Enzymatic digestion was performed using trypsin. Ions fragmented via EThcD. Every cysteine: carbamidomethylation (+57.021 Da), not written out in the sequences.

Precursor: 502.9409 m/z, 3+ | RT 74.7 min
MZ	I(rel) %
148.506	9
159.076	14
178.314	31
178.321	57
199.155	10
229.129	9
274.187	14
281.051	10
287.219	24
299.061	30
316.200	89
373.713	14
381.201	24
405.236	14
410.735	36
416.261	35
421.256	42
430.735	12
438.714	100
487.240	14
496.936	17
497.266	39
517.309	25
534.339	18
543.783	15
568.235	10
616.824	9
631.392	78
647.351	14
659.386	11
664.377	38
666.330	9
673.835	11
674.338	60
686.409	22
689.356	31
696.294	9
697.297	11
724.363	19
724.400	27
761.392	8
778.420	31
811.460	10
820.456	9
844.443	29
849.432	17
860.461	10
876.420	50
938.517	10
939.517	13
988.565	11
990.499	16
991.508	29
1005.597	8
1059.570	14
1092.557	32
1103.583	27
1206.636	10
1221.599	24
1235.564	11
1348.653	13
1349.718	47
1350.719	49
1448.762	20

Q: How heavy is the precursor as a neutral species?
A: M = (m/z − 1.00728) × 3 = 1505.801 Da.

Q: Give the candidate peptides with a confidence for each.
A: LRETFNDPLFVR (confidence 0.99)

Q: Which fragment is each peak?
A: 274.187 -> y2; 287.219 -> c2; 316.200 -> y5^2; 373.713 -> y6^2; 381.201 -> b6^2; 405.236 -> z3; 416.261 -> c3; 421.256 -> y3; 430.735 -> y7^2; 438.714 -> b7^2; 487.240 -> b8^2; 496.936 -> parent-H2O^3; 497.266 -> parent-NH3^3; 517.309 -> c4; 534.339 -> y4; 543.783 -> b9^2; 631.392 -> y5; 647.351 -> b5; 664.377 -> c5; 689.356 -> z11^2; 761.392 -> b6; 778.420 -> c6; 844.443 -> z7; 860.461 -> y7; 876.420 -> b7; 990.499 -> c8; 991.508 -> z8; 1092.557 -> z9; 1103.583 -> c9; 1221.599 -> z10; 1349.718 -> c11; 1350.719 -> c11+i